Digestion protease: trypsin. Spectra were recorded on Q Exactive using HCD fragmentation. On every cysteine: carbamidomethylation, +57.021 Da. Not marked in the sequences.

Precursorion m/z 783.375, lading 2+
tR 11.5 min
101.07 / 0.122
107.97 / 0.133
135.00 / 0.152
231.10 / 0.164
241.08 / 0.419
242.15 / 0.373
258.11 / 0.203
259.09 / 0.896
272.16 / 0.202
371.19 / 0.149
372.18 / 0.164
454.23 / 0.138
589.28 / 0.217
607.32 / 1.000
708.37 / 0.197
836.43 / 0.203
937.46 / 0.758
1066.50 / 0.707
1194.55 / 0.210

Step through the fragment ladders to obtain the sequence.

The precursor at m/z 783.375 with charge 2+ has a neutral mass of 1564.735 Da.

Starting from water plus a proton (19.018), the y series reads from the C-terminus:
y2 272.16: +253.14 = possibly P + R (order not shown)
y 607.32: +335.16 = an open gap
y 708.37: +101.05 = T
y 836.43: +128.06 = Q
y 937.46: +101.03 = T
y 1066.50: +129.04 = E
y 1194.55: +128.05 = Q
Intact peptide (MH+) less the final y ion: 371.19 = an open gap

For the b series, read from the N-terminus and start from a proton (1.007):
b2 259.09: +258.08 = possibly E + E
b3 372.18: +113.09 = L/I

Combined: <258.08>LQETQT<335.16><253.14>. These steps give only the mass of each gap. Any L could be I.

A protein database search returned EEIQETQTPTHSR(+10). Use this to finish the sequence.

Gap 258.08 -> EE (258.085)
Gap 335.16 -> PTH (335.159)
Gap 253.14 -> SR(+10) (253.141)
Calculated mass 1564.736 Da; observed 1564.735 Da.

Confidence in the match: near certain
Labelled peaks: immonium Q = 101.07 | a(2) = 231.10 | b(2)-H2O = 241.08 | int IQ = 242.15 | int QE = 258.11 | b(2) = 259.09 | y(2) = 272.16 | int EIQ = 371.19 | b(3) = 372.18 | y(10)-NH3²⁺ = 589.28 | y(5) = 607.32 | y(6) = 708.37 | y(7) = 836.43 | y(8) = 937.46 | y(9) = 1066.50 | y(10) = 1194.55